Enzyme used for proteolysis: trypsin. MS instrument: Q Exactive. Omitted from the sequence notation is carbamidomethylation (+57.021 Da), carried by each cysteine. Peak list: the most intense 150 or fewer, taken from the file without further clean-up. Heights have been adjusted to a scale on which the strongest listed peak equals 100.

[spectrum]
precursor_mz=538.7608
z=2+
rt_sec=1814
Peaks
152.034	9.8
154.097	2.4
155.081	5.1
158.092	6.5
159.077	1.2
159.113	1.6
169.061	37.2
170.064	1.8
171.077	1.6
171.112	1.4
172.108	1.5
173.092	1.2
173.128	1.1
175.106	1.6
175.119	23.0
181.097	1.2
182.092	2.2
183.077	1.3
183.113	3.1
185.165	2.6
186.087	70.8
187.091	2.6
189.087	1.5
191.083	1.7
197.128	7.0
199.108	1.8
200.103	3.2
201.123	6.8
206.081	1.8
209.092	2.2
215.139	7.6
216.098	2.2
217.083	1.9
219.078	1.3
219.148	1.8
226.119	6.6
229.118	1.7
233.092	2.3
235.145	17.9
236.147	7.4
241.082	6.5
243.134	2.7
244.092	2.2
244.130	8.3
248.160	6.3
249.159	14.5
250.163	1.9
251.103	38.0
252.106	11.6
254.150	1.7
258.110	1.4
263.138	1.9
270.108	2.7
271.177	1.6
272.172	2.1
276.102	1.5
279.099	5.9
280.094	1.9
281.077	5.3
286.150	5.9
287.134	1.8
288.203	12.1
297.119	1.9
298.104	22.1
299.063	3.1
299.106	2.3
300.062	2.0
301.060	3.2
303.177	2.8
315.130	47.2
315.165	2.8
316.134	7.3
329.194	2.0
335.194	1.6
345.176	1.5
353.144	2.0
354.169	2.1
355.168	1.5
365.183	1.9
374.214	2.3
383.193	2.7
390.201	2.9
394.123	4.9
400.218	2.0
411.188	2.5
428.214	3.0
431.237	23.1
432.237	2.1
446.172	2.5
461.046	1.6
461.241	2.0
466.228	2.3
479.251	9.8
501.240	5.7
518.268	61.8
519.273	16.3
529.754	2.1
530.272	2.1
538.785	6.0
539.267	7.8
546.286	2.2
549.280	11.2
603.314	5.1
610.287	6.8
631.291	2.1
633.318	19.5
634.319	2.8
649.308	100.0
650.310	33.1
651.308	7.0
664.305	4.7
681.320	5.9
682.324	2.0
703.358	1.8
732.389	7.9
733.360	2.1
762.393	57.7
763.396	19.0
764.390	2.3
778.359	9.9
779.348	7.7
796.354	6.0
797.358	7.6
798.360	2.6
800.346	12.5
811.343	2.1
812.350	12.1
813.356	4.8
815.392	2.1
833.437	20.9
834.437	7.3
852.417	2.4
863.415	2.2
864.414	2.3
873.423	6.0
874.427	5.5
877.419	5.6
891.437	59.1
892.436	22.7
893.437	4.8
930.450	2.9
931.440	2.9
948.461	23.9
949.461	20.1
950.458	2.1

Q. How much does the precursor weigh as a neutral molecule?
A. In daltons, 1075.507, from (m/z − 1.00728) × 2.

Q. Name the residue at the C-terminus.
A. Arginine, i.e. R.

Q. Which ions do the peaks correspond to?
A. 175.12 -> y1 +R | 303.18 -> y2 +Q | 374.21 -> y3 +A | 431.24 -> y4 +G | 518.27 -> y5 +S | 649.31 -> y6 +M | 762.39 -> y7 +I | 891.44 -> y8 +E | 186.09 -> b2 +GQ | 315.13 -> b3 +E | 428.21 -> b4 +I | 286.15 -> y2-17 | 501.24 -> y5-17 | 873.42 -> y8-18 | 169.06 -> b2-17 | 297.12 -> b3-18 | 298.10 -> b3-17 | 411.19 -> b4-17 | 158.09 -> a2 | 287.13 -> a3 | 400.22 -> a4 | 529.75 -> parent-18(2+) | 172.11 -> internal AQ-28 | 191.08 -> internal MS-28 | 200.10 -> internal AQ | 215.14 -> internal EI-28 | 216.10 -> internal SGA | 219.08 -> internal MS | 243.13 -> internal EI | 258.11 -> internal QE | 276.10 -> internal MSG | 170.06 -> b2-17 13C | 187.09 -> b2 13C | 299.11 -> b3-17 13C | 316.13 -> b3 13C | 432.24 -> y4 13C | 519.27 -> y5 13C | 650.31 -> y6 13C | 651.31 -> y6 13C2 | 763.40 -> y7 13C | 874.43 -> y8-18 13C | 892.44 -> y8 13C | 893.44 -> y8 13C2

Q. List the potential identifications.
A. GQEIMSGAQR
ID confidence: 99%